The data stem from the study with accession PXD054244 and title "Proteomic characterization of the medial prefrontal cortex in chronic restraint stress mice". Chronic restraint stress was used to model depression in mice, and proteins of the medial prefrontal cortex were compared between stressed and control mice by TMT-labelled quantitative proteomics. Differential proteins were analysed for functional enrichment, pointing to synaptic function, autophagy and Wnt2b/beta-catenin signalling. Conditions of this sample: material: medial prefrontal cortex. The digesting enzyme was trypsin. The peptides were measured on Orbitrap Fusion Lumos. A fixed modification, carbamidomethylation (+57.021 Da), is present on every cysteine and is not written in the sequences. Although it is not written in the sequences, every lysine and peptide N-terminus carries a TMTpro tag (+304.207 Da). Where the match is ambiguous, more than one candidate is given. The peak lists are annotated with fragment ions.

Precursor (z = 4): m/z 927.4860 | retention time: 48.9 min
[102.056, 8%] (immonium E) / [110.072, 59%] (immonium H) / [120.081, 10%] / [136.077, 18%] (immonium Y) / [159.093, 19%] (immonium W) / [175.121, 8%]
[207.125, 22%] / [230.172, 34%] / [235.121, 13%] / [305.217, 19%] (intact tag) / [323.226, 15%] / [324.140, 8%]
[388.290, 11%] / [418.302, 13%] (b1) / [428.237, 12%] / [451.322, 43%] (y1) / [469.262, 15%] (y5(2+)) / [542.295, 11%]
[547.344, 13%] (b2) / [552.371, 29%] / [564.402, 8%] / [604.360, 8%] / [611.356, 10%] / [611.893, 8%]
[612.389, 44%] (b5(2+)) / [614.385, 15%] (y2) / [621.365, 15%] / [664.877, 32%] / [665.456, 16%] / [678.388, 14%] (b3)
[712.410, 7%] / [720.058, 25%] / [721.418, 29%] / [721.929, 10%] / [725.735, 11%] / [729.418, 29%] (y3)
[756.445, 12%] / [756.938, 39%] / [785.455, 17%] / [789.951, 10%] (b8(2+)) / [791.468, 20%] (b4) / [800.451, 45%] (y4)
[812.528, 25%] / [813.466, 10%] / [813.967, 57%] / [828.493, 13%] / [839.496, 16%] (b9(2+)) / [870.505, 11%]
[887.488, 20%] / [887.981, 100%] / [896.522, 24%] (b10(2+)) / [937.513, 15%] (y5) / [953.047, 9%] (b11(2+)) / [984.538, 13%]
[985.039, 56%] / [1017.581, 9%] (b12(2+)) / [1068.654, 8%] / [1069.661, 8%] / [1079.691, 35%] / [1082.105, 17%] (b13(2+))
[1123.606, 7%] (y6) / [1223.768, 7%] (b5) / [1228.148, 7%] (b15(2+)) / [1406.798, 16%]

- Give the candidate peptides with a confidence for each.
  LEMIKPEEVNLEEYEEWHADYK
Confidence: 99%
Could also be: none found

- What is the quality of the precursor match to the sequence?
  A theoretical m/z of 927.4837 puts the error at +2.5 ppm.

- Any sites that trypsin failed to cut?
  There are none.

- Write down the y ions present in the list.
  y1, y2, y3, y4, y5 and y6.